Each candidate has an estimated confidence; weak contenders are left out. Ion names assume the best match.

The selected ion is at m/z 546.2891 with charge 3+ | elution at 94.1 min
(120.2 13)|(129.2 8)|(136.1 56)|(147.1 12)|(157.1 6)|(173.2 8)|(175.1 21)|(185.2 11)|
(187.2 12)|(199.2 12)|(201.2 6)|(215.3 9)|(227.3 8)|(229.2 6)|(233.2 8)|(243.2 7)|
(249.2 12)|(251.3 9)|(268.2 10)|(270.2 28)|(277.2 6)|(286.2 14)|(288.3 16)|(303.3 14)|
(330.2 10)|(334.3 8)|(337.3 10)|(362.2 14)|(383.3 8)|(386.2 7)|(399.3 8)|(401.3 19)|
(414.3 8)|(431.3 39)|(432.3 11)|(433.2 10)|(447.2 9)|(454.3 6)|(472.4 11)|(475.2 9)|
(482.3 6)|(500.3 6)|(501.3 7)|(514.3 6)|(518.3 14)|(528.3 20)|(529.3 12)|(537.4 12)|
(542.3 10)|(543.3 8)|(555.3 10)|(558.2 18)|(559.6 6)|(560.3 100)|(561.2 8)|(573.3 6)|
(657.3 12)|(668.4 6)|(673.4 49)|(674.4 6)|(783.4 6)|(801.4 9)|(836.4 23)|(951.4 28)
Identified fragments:
- Imm-Y, 136.1
- a2, 147.1
- y1 or b2, 175.1
- b4++, 201.2
- b3-H2O, 270.2
- y2-NH3, 286.2
- b3, 288.3
- y2, 303.3
- y5++, 337.3
- b4-H2O, 383.3
- b4, 401.3
- y3-NH3, 414.3
- y3, 431.3
- y3 13C, 432.3
- b5-H2O, 454.3
- b5, 472.4
- y4-H2O, 542.3
- b6-H2O, 555.3
- y4, 560.3
- y4 13C, 561.2
- b6, 573.3
- y5, 673.4
- y5 13C, 674.4
- b8-H2O, 783.4
- b8, 801.4
- y6, 836.4
- y7, 951.4
Proposed peptide: SSLLATLDYLEQQR (99%)
Calculated monoisotopic mass: 1635.8468 Da
Intensity explained: 60%
Measured neutral mass: 1635.845 Da

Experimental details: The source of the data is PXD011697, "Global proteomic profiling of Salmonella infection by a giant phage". Sample: Salmonella phage SPN3US. Experimental condition: material: cells; medium: M9CA medium with glucose. Peptides were produced with trypsin as the protease. Instrument used: Orbitrap Fusion Lumos. Fragments were measured at unit resolution, so match them within 0.5 m/z.